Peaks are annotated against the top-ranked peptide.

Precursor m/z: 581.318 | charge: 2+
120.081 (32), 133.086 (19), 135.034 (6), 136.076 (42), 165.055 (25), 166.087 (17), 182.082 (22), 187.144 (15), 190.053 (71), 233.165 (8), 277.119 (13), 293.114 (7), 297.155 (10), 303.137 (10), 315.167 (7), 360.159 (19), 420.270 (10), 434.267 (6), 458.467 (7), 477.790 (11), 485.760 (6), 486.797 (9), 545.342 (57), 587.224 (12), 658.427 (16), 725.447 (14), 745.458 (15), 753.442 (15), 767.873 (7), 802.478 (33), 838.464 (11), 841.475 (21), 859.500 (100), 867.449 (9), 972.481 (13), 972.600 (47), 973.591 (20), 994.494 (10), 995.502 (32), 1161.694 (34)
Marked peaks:
545.342 → y5+
658.427 → y6+
745.458 → y7+
802.478 → y8+
859.500 → y9+
486.797 → y10++
190.053 → b1+
303.137 → b2+
360.159 → b3+
477.790 → y10-H2O++
315.167 → LGGS internal
Possible identities: {"(ac)-M(ox)LGGSLGSRLL": "almost certain"}
Molecular formula: C49H88N14O16S
Calculated monoisotopic mass: 1160.6223 Da
Explained intensity: 42%
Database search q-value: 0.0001
From protein: Oligoribonuclease, mitochondrial (REXO2, Q9Y3B8)
Position in protein: 1-11

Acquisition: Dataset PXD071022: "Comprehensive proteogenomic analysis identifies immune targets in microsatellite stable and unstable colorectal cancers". Source organism: Homo sapiens. Experimental condition: material: primary tumor tissue (colon); clinical group: colorectal adenocarcinoma; extract: HLA class I peptides (W6/32 immunoprecipitation). The peptides were measured without protease digestion. The instrument in this experiment was Orbitrap Ascend.